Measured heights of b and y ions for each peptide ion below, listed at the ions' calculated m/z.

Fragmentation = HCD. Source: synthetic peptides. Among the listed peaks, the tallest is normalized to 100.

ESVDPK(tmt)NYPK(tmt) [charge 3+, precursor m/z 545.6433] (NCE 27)
217.0819 3 b2+
237.1679 7 y2++
318.6996 2 y3++
376.2757 7 y1+
431.1772 5 b4+
473.3285 100 y2+
500.2691 2 b7++
554.3500 3 y5++
581.8007 16 b8++
602.8763 42 y6++
636.3918 6 y3+
660.3898 17 y7++
709.9240 4 y8++
750.4348 5 y4+

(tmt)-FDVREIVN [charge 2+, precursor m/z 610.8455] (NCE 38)
133.0608 14 y1+
232.1292 8 y2+
374.2212 13 b4++
377.2386 10 b1+
438.7425 34 b5++
492.2656 100 b2+
495.2845 33 b6++
544.8187 28 b7++
591.3340 9 b3+
729.4254 54 y6+
844.4523 5 y7+
876.4777 3 b5+

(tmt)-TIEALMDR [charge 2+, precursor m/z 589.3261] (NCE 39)
175.1190 100 y1+
290.1459 5 y2+
331.2179 24 b1+
421.1864 4 y3+
444.3019 13 b2+
534.2704 4 y4+
573.3445 35 b3+
605.3076 25 y5+
644.3817 52 b4+
734.3502 10 y6+
757.4657 33 b5+
847.4342 12 y7+
888.5062 6 b6+
1003.5331 22 b7+

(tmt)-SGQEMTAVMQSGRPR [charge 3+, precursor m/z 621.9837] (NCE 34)
175.1190 93 y1+
243.1508 4 y4++
272.1717 42 y2+
286.6668 7 y5++
317.2022 10 b1+
350.6961 12 y6++
374.2237 9 b2+
416.2163 30 y7++
428.2728 3 y3+
465.7505 17 y8++
485.2943 12 y4+
501.2691 12 y9++
502.2823 30 b3+
551.7929 10 y10++
572.3263 28 y5+
617.3132 42 y11++
631.3249 100 b4+
681.8345 4 y12++
700.3849 32 y6+
762.3654 32 b5+
774.3745 13 y14++
796.8898 25 b13++
831.4254 45 y7+
845.4161 48 b14++
863.4130 23 b6+
930.4938 6 y8+
934.4501 51 b7+
1001.5309 6 y9+
1033.5186 22 b8+
1164.5591 7 b9+

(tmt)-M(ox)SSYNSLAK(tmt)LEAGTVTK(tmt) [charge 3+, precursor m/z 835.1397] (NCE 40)
376.2757 100 y1+
377.2056 13 b1+
464.2376 5 b2+
477.3234 82 y2+
551.2697 6 b3+
576.3918 33 y3+
677.4395 27 y4+
702.9449 20 y9++
714.3330 3 b4+
728.8972 12 b9++
734.4610 74 y5+
738.4635 28 y10++
785.4392 7 b10++
795.0056 14 y11++
805.4981 80 y6+
828.3759 4 b5+
838.5215 15 y12++
849.9604 4 b11++
885.4791 3 b12++
895.5430 14 y13++
915.4080 6 b6+
934.5406 66 y7+
964.5136 44 b14++
977.0747 12 y14++
1020.5907 34 y15++
1028.4921 5 b7+
1047.6248 58 y8+
1064.1067 26 y16++
1099.5292 4 b8+
1404.8827 10 y9+
1475.9198 10 y10+

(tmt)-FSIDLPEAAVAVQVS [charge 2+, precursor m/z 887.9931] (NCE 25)
106.0499 11 y1+
333.1768 53 y3+
432.2453 16 y4+
503.2824 11 y5+
692.3817 32 b4+
805.4657 100 b5+
1031.5610 16 b7+
1102.5981 21 b8+
1173.6353 58 b9+
1272.7037 58 b10+
1343.7408 42 b11+
1442.8092 42 b12+

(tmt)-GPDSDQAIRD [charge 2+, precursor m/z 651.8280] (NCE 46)
287.1917 40 b1+
290.1459 18 y2+
384.2444 3 b2+
403.2299 9 y3+
474.2671 13 y4+
499.2714 81 b3+
508.7358 1 y9++
585.3093 25 b9++
586.3034 27 b4+
602.3256 98 y5+
701.3303 100 b5+
717.3526 5 y6+
804.3846 50 y7+
829.3889 48 b6+
900.4260 26 b7+
919.4116 4 y8+
1013.5101 5 b8+
1016.4644 7 y9+

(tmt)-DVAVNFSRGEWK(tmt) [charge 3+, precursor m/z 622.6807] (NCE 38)
345.1971 100 b1+
346.2025 13 y3++
376.2757 80 y1+
444.2656 47 b2+
515.3027 93 b3+
559.8114 40 b8++
562.3550 80 y2+
569.8140 7 y7++
588.3221 7 b9++
614.3711 73 b4+
626.8354 13 y8++
652.8434 33 b10++
676.3696 13 y9++
691.3976 13 y3+
711.8882 33 y10++
728.4140 80 b5+
745.8831 13 b11++
748.4191 80 y4+
761.4224 93 y11++
875.4824 13 b6+
962.5145 7 b7+

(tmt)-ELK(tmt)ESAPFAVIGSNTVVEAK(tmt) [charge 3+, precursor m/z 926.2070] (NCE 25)
376.2757 17 y1+
447.3128 17 y2+
558.8369 17 b6++
576.3555 33 y3+
675.4238 50 y4+
716.4160 50 b9++
765.9503 100 b10++
774.4922 33 y5+
822.4922 100 b11++
851.0030 50 b12++
875.5400 17 y6+
894.5190 33 b13++
951.5405 33 b14++
1002.0643 50 b15++
1051.5985 50 b16++
1076.6149 17 y8+
1101.1327 33 b17++
1133.6364 67 y9+
1165.6541 17 b18++
1246.7205 33 y10+

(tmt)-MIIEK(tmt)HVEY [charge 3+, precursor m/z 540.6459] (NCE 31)
182.0812 3 y1+
311.1237 2 y2+
361.2107 2 b1+
452.7581 1 y5++
474.2948 8 b2+
537.3433 100 b5++
547.2511 3 y4+
587.3788 5 b3+
605.8727 81 b6++
655.4070 13 b7++
716.4214 7 b4+
719.9282 3 b8++

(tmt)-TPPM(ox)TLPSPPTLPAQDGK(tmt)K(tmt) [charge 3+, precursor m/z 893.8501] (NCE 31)
331.2179 44 b1+
376.2757 10 y1+
395.7812 71 y3++
453.2946 5 y4++
517.3240 5 y5++
601.3689 73 y7++
657.9109 12 y8++
672.3588 5 b4+
756.9611 5 y10++
773.4065 12 b5+
790.5551 20 y3+
805.4875 100 y11++
849.0035 5 y12++
886.4905 49 b6+
897.5299 66 y13++
905.5820 12 y4+
954.0720 15 y14++
1004.5958 5 y15++
1033.6406 7 y5+
1070.5753 41 b8+
1104.6777 7 y6+
1126.6399 5 y17++
1152.6373 2 b18++
1175.1663 32 y18++
1201.7305 76 y7+
1314.8146 5 y8+
1365.7285 5 b11+
1415.8622 7 y9+
1478.8126 10 b12+
1512.9150 10 y10+
1609.9678 10 y11+
1696.9998 2 y12+
1794.0526 7 y13+
1889.9880 2 b16+